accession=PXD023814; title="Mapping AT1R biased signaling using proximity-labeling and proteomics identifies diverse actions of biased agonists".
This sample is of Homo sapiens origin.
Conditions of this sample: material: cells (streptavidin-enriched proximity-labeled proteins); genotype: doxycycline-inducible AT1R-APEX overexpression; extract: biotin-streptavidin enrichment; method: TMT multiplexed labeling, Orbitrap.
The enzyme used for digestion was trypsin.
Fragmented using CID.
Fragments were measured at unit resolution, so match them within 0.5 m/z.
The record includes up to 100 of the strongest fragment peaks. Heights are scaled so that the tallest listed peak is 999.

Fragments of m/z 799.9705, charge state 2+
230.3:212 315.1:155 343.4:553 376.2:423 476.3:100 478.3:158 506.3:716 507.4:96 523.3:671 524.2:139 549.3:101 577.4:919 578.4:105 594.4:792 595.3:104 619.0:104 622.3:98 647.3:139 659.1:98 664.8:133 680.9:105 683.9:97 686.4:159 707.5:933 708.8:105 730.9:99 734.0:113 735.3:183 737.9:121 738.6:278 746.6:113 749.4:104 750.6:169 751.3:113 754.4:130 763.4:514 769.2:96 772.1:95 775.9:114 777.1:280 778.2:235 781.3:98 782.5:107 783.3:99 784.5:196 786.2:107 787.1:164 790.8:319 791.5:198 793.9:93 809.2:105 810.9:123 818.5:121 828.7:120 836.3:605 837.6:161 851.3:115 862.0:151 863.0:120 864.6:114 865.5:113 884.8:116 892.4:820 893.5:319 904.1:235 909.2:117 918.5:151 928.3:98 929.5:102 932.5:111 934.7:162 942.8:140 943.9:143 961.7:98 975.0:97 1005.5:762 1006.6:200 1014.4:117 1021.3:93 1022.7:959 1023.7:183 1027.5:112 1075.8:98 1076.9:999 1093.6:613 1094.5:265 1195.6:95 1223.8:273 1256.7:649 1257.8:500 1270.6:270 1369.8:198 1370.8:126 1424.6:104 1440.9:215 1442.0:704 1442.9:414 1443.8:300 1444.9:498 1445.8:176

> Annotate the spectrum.
1022.7 y6, 707.5 y4, 577.4 b3, 892.4 b5, 594.4 y3, 1005.5 b6, 506.3 b2, 523.3 y2, 1256.7 y8, 1093.6 y7, 836.3 y5, 343.4 b1, 763.4 b4, 1257.8 y8 isotope, 376.2 y1, 790.8 p-H2O^2+, 893.5 b5 isotope, 1223.8 b8, 1094.5 y7 isotope, 1006.6 b6 isotope, 1023.7 y6 isotope, 478.3 a2, 524.2 y2 isotope, 818.5 y5-H2O, 578.4 b3 isotope, 595.3 y3 isotope, 549.3 a3, 507.4 b2 isotope

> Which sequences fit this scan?
(tmt)-LYAWELAFK(tmt), confident

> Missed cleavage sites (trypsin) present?
No.

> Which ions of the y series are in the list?
y1, y2, y3, y4, y5, y6, y7 and y8.

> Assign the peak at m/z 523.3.
The m/z 523.3 peak is y2, meaning the last 2 residues (FK), charge 1+.